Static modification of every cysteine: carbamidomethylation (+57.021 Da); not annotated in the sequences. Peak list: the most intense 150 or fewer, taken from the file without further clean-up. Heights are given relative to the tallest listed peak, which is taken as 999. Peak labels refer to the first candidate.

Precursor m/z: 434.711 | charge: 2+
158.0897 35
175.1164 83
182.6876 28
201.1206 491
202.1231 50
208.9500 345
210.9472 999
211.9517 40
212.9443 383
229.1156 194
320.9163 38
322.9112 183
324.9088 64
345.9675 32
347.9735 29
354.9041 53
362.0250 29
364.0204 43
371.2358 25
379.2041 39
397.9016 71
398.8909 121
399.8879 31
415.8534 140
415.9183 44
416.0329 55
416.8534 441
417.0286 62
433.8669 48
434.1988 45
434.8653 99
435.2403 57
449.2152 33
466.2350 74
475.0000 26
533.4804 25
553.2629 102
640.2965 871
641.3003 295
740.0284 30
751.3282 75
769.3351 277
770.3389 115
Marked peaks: 175.1164 -> y1+ +R; 379.2041 -> y3+ +GF; 466.2350 -> y4+ +S; 553.2629 -> y5+ +S; 640.2965 -> y6+ +S; 769.3351 -> y7+ +E; 229.1156 -> b2+ +VE; 158.0897 -> y1-NH3+; 751.3282 -> y7-H2O+; 201.1206 -> a2+; 202.1231 -> a2+ M+1; 641.3003 -> y6+ M+1; 770.3389 -> y7+ M+1
Shortlist: {"VESSSGFR": 0.99}
Matched intensity: 43%
Backbone bonds with an ion: 6 of 7
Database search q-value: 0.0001
Stretches of unproven order: G6-F7

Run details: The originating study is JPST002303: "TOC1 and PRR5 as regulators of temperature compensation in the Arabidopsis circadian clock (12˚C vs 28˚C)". organism=Arabidopsis thaliana. The study asks how the Arabidopsis circadian clock keeps a period near 24 h across ambient temperatures, focusing on the clock proteins TOC1 and PRR5 and their temperature-dependent degradation by the E3 ligase LKP2. These proteomics runs compare plants at 12 °C and 28 °C. Enzyme used for proteolysis: trypsin. Run on Orbitrap Exploris 480, fragmented with HCD.